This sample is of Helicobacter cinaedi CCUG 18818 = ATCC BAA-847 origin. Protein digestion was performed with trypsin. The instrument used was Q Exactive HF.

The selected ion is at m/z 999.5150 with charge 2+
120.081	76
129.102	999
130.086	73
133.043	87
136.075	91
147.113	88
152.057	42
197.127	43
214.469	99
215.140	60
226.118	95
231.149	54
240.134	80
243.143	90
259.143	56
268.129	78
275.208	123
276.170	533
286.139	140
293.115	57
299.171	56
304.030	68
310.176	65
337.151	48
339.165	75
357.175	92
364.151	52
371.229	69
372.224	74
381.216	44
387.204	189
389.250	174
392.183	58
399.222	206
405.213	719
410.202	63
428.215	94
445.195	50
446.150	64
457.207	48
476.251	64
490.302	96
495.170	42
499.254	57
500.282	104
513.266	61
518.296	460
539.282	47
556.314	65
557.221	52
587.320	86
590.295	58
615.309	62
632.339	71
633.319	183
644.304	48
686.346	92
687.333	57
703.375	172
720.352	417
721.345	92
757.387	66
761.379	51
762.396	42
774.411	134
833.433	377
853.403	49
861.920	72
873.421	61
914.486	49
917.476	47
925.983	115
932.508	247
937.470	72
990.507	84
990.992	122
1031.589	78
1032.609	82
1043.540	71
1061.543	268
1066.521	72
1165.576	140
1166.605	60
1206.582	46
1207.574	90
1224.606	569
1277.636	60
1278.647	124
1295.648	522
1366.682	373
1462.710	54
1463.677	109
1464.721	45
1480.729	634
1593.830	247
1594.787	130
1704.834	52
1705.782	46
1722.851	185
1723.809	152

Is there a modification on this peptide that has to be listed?
Negative.

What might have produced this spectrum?
FKEINAAYEVLSDENKK (very high)

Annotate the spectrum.
* 129.10 = y1-H2O
* 405.21 = b3
* 1480.73 = b13
* 1224.61 = y10
* 276.17 = b2
* 1295.65 = y11
* 518.30 = b4
* 720.35 = y6
* 833.43 = y7
* 1366.68 = y12
* 1061.54 = y9
* 932.51 = y8
* 387.20 = b3-H2O
* 1722.85 = y15
* 633.32 = y5
* 389.25 = y3
* 703.38 = b6
* 1723.81 = b15
* 1165.58 = b10
* 774.41 = b7
* 275.21 = y2
* 990.99 = precursor-NH3++
* 925.98 = y16++
* 500.28 = b4-H2O
* 490.30 = a4
* 428.22 = int. EINA
* 357.18 = int. EIN
* 686.35 = b6-NH3
* 136.08 = immonium Y
* 1207.57 = y10-NH3
* 243.14 = int. NK
* 147.11 = y1
* 990.51 = precursor-H2O++
* 120.08 = immonium F
* 339.17 = int. EIN-H2O
* 372.22 = y3-NH3
* 130.09 = y1-NH3
* 1066.52 = b9
* 861.92 = y15++
* 937.47 = b8
* 632.34 = b5
* 1043.54 = y9-H2O
* 371.23 = int. KEI
* 757.39 = b7-NH3
* 446.15 = int. SDEN
* 615.31 = b5-NH3
* 1277.64 = y11-H2O
* 392.18 = int. YEV
* 293.12 = int. YE
* 259.14 = b2-NH3
* 299.17 = int. INA
* 1462.71 = b13-H2O
* 364.15 = int. AYE
* 1704.83 = y15-H2O
* 445.20 = int. LSDE
* 853.40 = b15-H2O++
* 914.49 = y8-H2O
* 1705.78 = b15-H2O
* 1206.58 = y10-H2O

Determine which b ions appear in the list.
b2, b3, b4, b5, b6, b7, b8, b9, b10, b13 and b15.